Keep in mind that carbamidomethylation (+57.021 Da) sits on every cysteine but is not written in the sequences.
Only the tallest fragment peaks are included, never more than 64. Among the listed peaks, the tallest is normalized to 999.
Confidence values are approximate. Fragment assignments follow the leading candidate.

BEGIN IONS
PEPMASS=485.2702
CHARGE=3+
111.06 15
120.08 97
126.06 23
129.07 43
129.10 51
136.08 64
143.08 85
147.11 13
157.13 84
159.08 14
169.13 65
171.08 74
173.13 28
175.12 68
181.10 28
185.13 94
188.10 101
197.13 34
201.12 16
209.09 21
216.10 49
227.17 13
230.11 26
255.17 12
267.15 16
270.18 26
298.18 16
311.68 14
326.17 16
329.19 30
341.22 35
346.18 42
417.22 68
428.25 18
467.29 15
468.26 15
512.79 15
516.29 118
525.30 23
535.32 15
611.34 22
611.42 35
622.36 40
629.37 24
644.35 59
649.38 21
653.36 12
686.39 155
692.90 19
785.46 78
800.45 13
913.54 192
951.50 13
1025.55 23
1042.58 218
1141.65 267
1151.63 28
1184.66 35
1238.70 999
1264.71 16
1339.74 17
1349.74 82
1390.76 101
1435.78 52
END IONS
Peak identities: 169.13 is int(PV-CO), 175.12 is y1+, 188.10 is a2+, 197.13 is int(PV), 216.10 is b2+, 298.18 is int(TPV), 326.17 is int(PVE), 512.79 is y8-H2O++, 611.34 is y10-NH3++, 644.35 is y5+, 800.45 is y6+, 913.54 is y7+, 1025.55 is y8-NH3+, 1042.58 is y8+, 1141.65 is y9+, 1238.70 is y10+, 1339.74 is y11+
Top hit: NTPVELRPMQIR
Estimated confidence: very high
Could also be: none
PTMs: none
Theoretical neutral mass: 1452.7871 Da
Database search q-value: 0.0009
Source protein: Alpha-mannosidase (NEMVEDRAFT_v1g244860, A7SFA1)
Location: 971-982
Specificity: one end was not made by the enzyme
Order not shown by the fragments: P8-I11

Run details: Biological source: Nematostella vectensis. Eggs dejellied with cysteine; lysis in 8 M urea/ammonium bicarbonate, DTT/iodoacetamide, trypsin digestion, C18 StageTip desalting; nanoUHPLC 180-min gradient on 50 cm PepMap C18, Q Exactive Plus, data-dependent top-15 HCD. Enzyme used for proteolysis: trypsin. Peaks come from MaxQuant's processed lists, in which most multiply charged fragments are given as 1+.